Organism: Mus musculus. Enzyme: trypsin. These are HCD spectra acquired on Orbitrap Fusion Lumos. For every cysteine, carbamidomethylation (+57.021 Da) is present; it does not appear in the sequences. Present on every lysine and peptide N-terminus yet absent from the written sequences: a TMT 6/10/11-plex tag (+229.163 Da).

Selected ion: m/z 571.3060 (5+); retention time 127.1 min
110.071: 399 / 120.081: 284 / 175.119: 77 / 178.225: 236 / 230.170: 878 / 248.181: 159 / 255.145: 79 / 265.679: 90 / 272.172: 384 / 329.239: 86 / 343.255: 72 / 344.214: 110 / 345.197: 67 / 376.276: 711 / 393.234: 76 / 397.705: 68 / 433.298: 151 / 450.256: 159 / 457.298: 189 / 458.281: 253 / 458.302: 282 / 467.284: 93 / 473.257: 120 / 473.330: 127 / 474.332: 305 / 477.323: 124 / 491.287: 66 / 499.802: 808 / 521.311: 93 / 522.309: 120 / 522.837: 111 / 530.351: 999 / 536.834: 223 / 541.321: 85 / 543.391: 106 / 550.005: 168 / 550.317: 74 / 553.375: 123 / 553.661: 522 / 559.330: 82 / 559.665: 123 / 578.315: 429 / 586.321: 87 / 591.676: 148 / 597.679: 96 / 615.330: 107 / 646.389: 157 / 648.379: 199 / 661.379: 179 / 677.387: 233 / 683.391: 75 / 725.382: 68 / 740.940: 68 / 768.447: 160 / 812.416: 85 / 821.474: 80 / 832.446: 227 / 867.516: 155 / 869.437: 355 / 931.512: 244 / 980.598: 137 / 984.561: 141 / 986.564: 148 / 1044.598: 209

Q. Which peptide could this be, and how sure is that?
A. {"YGQFSGLNPGGRPIT[Phospho]PPRNSAK": 0.95, "YGQFSGLNPGGRPITPPRNS[Phospho]AK": 0.05}

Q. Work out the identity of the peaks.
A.
120.081 imm F
230.170 tag ion
376.276 y1+
393.234 b1+
450.256 b2+
491.287 y7-NH3++
499.802 y7++
541.321 y8-H3PO4++
550.317 a3+
578.315 b3+
586.321 y14+++
646.389 y10-H3PO4++
725.382 b4+
812.416 b5+
869.437 b6+

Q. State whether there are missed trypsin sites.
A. The enzyme failed to cut after R18, giving a count of 1.